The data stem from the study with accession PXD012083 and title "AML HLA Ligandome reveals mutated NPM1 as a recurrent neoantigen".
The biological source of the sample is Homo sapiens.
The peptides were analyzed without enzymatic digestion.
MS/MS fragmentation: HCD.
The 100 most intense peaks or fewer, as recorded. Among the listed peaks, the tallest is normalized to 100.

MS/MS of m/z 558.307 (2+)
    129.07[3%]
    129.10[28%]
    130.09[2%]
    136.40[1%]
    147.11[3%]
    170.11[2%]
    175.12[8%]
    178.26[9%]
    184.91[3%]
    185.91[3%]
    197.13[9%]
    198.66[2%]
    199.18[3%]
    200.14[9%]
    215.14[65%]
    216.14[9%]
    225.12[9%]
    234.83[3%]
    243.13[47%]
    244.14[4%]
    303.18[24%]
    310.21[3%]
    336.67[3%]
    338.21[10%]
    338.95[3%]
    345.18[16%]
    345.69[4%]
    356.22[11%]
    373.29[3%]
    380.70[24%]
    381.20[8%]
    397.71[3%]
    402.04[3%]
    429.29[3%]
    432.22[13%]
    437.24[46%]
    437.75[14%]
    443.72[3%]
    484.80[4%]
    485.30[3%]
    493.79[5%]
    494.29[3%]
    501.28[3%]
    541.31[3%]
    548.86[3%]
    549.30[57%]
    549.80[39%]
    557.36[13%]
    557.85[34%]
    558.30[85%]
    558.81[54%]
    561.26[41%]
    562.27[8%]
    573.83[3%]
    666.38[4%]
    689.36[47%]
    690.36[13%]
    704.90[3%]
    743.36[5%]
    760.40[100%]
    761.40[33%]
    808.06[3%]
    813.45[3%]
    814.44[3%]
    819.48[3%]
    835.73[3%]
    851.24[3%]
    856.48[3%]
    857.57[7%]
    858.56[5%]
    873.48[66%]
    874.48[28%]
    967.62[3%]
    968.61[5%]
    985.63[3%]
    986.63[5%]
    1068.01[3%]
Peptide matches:
1) EIIAKEEQR: 99%
PTMs: none | Chemical formula: C47H82N14O17 | Calculated monoisotopic mass: 1114.5982 Da | Intensity explained: 68% | Cleavages seen: 7 of 8 | Measured neutral mass: 1114.599 Da | Stretches of unproven order: E1-I2
What each peak is: 175.12 = y1 | 303.18 = y2 | 432.22 = y3 | 561.26 = y4 | 689.36 = y5 | 345.18 = y5++ | 760.40 = y6 | 380.70 = y6++ | 873.48 = y7 | 437.24 = y7++ | 243.13 = b2 | 356.22 = b3 | 336.67 = y5-NH3++ | 743.36 = y6-NH3 | 225.12 = b2-H2O | 338.21 = b3-H2O | 666.38 = b6-H2O | 215.14 = a2 | 549.30 = prec-H2O++ | 200.14 = internal AK | 216.14 = a2 isotope | 244.14 = b2 isotope | 345.69 = y5++ isotope | 381.20 = y6++ isotope | 437.75 = y7++ isotope | 549.80 = prec-H2O++ isotope | 562.27 = y4 isotope | 690.36 = y5 isotope | 761.40 = y6 isotope | 874.48 = y7 isotope